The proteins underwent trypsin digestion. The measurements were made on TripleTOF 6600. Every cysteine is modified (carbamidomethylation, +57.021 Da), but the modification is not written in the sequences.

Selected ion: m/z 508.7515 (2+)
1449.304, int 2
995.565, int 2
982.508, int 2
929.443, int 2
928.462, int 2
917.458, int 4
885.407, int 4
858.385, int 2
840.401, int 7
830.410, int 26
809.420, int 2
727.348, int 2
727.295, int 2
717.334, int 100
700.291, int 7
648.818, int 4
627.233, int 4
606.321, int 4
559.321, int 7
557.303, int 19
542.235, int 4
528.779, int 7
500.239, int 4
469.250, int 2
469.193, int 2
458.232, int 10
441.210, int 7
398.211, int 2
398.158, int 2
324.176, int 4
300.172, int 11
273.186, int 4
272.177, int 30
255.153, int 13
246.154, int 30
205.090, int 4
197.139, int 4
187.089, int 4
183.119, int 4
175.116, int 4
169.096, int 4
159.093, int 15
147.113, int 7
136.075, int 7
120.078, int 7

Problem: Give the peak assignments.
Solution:
mz,ion
175.116,y1 +R
246.154,y2 +A
458.232,y4 +PD
557.303,y5 +V
717.334,y6 +C
830.410,y7 +I
300.172,b2 +WI
441.210,y4-17
700.291,y6-17
272.177,a2
500.239,parent-17(2+)
159.093,imm W

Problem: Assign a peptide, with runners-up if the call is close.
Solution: WICVPDAR
P(correct): 0.99